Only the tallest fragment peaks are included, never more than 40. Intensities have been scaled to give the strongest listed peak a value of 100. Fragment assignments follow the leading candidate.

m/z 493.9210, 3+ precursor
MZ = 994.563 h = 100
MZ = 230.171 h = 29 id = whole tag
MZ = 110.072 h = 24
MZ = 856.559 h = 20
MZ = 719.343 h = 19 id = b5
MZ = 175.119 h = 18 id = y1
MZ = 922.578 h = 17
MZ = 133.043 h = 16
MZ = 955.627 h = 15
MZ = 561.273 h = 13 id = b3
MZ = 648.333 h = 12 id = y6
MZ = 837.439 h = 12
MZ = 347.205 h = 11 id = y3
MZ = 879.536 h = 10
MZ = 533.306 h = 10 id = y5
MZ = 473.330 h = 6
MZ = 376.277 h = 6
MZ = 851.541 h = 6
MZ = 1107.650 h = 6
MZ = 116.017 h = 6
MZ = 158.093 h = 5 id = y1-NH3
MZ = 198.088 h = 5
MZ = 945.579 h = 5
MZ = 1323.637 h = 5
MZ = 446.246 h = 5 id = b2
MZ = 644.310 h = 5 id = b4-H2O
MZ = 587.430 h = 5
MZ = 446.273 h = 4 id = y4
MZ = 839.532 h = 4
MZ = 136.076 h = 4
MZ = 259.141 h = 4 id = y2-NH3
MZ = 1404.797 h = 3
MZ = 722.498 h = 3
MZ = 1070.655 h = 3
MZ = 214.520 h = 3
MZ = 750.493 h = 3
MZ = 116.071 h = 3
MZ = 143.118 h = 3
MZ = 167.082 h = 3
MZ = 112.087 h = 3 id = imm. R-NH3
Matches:
#1 (tmt)-SEDTGLDSVATR, almost certain
PTMs: a TMT 6/10/11-plex tag on the N-terminus
Elemental formula: C57[13C]4H103N16[15N]O25
Error: -0.3 ppm
Matched intensity: 32%
Bond coverage: 8 of 11
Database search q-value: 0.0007
Taxon: Homo sapiens
Residues whose order the peaks leave open: S1-E2, T4-G5, A10-T11

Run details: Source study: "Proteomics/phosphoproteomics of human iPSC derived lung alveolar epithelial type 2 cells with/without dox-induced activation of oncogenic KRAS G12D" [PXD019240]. The origin of the sample is Homo sapiens. Sample details: strain: iPSC line with NKX2-1 GFP and SFTPC tdTomato reporters; material: iPSC-derived alveolar epithelial type 2 cells; genotype: doxycycline-inducible KRAS G12D in AAVS1; extract: whole proteome; tmt mix: doxycycline vs vehicle. Enzymatic digestion was performed using trypsin. Instrument of acquisition: Q Exactive HF-X. These are deconvoluted peaks, so an ion of higher charge, the precursor included, can appear at its 1+ m/z.